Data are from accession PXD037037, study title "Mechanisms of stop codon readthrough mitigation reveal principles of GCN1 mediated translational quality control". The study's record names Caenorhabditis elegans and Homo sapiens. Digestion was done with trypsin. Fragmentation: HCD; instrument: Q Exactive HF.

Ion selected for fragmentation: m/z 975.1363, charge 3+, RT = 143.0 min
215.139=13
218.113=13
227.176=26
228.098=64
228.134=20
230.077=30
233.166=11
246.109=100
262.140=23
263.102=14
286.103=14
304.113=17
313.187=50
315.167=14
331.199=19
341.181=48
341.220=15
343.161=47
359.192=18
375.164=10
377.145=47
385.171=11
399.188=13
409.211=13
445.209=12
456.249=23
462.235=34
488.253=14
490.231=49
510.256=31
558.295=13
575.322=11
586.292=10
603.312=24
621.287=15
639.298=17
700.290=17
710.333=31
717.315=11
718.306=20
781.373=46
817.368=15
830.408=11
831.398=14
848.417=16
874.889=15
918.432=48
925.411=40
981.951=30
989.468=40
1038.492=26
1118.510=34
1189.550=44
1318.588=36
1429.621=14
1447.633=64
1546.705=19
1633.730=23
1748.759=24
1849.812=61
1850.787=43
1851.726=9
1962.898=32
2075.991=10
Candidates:
1. SGTIFDNIIITDSVEEAEAHAAETFDK | secure
Modified residues: none
Calculated mass: 2922.3771 Da
Matched intensity: 83%
Backbone bonds with an ion: 21 of 26
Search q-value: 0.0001
From protein: Calreticulin (crt-1, P27798)
Organism: Caenorhabditis elegans
Observed mass: 2922.387 Da
Order not fixed by the main ion series: S1-T3, F5-D6, N7-I8, D26-K27
Explained peaks:
215.139	int TI
218.113	a3+
227.176	int II
228.098	b3-H2O+
228.134	int NI
230.077	int DN
246.109	b3+
262.140	y2+
263.102	int FD
286.103	int TDS-H2O
304.113	int TDS
331.199	a4+
341.181	b4-H2O+
341.220	int NII
343.161	int DNI
359.192	b4+
377.145	int FDN
409.211	y3+
456.249	int DNII
488.253	b5-H2O+
490.231	int IFDN
510.256	y4+
621.287	b6+
639.298	y5+
710.333	y6+
717.315	b7-H2O+
718.306	b7-NH3+
781.373	y7+
817.368	y15++
830.408	b8-H2O+
848.417	b8+
874.889	y16++
918.432	y8+
925.411	y17++
981.951	y18++
989.468	y9+
1038.492	y19++
1118.510	y10+
1189.550	y11+
1318.588	y12+
1429.621	y13-H2O+
1447.633	y13+
1546.705	y14+
1633.730	y15+
1748.759	y16+
1849.812	y17+
1962.898	y18+
2075.991	y19+